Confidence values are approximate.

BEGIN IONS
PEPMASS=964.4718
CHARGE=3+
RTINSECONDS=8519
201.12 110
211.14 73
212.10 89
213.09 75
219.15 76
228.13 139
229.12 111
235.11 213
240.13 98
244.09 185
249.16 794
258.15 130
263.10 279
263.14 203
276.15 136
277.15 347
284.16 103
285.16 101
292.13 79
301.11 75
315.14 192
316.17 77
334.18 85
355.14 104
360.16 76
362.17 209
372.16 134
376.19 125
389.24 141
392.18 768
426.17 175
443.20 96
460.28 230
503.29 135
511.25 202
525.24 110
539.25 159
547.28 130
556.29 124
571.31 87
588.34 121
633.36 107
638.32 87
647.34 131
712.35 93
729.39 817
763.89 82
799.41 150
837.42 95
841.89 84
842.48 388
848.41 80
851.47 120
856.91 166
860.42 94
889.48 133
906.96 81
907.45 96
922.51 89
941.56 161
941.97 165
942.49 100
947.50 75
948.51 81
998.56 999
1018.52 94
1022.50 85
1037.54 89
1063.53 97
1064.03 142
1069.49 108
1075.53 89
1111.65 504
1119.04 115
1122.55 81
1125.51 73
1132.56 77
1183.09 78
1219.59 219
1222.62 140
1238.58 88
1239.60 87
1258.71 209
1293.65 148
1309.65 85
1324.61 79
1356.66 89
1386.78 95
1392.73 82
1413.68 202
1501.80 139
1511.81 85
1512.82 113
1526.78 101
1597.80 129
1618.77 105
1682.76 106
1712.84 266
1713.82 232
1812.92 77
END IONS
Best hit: YLDFVQGWAVN[Deamidated]ALGHSNEGMIQALEK (0.99)
PTMs: deamidation on N11; Formula: C130H195N33O40S; Share of listed intensity explained: 39%; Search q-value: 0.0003; From protein: Acetylornithine aminotransferase (argD, Q1LJE1); Protein positions: 38-63; Organism: Cupriavidus metallidurans; Stretches of unproven order: Y1-L2, G7-W8, A9-V10, G19-I21, E25-K26
Annotation:
- 276.15: y2
- 389.24: y3
- 460.28: y4
- 588.34: y5
- 889.48: y8
- 1018.52: y9
- 1132.56: y10
- 1219.59: y11
- 1356.66: y12
- 1413.68: y13
- 1526.78: y14
- 763.89: y14 2+
- 1597.80: y15
- 799.41: y15 2+
- 1712.84: y16
- 856.91: y16 2+
- 941.97: y18 2+
- 1063.53: y20 2+
- 277.15: b2
- 392.18: b3
- 539.25: b4
- 638.32: b5
- 258.15: y2-H2O
- 571.31: y5-NH3
- 848.41: y16-NH3 2+
- 1119.04: y21-NH3 2+
- 249.16: a2
- 511.25: a4
- 285.16: VQG internal
- 301.11: NEG internal
- 315.14: GWA internal
- 362.17: DFV internal
- 376.19: LDF internal
- 1064.03: y20 2+ iso1

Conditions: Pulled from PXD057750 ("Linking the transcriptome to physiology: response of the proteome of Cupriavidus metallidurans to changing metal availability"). Species of origin: Cupriavidus metallidurans CH34. Experimental condition: medium: Tris-buffered mineral salt medium with sodium gluconate. Protease for the digest: trypsin. Which instrument and fragmentation? Orbitrap Exploris 480 and HCD.